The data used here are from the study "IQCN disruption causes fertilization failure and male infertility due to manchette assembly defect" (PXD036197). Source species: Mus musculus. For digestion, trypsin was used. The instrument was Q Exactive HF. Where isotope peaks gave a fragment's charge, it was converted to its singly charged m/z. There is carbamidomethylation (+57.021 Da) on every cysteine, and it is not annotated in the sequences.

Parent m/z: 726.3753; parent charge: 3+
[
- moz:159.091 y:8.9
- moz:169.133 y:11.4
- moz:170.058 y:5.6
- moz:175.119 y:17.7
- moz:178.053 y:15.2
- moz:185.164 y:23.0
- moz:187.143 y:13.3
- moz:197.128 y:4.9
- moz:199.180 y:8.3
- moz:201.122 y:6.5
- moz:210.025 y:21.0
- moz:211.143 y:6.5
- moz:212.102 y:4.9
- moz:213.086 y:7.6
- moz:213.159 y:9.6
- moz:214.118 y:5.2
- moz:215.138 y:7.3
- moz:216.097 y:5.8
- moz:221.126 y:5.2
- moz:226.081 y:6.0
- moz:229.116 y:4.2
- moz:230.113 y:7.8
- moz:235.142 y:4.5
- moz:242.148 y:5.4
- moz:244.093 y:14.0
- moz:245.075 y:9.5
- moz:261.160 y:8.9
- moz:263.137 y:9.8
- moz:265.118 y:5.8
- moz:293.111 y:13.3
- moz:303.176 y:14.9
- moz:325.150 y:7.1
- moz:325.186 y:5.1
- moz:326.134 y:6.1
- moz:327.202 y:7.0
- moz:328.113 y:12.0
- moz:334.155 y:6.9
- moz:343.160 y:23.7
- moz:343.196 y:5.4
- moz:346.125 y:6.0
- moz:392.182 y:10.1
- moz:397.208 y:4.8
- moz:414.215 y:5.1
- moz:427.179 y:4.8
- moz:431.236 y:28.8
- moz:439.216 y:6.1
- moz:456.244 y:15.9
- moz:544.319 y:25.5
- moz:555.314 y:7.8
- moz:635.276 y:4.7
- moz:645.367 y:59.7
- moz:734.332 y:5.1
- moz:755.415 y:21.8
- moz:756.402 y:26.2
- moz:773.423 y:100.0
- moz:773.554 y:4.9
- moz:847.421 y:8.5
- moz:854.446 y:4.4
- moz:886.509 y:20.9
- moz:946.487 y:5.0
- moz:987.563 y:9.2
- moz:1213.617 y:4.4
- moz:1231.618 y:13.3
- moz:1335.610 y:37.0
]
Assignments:
175.119	y1
185.164	a2
187.143	internal-TI-28
197.128	internal-TI-18
201.122	internal-EV-28
212.102	internal-QT-18
213.159	b2
214.118	internal-VN
215.138	internal-TI
216.097	internal-NE-28
226.081	internal-NE-18
229.116	internal-EV
230.113	internal-QT
235.142	internal-VY-28
242.148	internal-IQ
244.093	internal-NE
245.075	internal-DE
263.137	internal-VY
265.118	internal-YE-28
293.111	internal-YE
303.176	y2
325.150	internal-VNE-18
325.186	internal-TIQ-18
327.202	b3
328.113	internal-DET-18
343.160	internal-VNE
343.196	internal-TIQ
346.125	internal-DET
392.182	internal-EVY
431.236	y3
439.216	b4-17
456.244	b4
544.319	y4
555.314	b5
645.367	y5
755.415	y6-18
756.402	y6-17
773.423	y6
847.421	b7
886.509	y7
946.487	b8
987.563	y8
1213.617	y10-18
1231.618	y10
Interpretation: LVNEVYEVDETIQTLQQR - 99%
Formula: C94H153N25O34 | Calculated mass: 2176.1012 Da | Error: +1.3 ppm | Bond coverage: 14 of 17 | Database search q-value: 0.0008 | Neutral mass: 2176.104 Da | Residues the ladder does not order: L1-V2, Y6-E7, D9-E10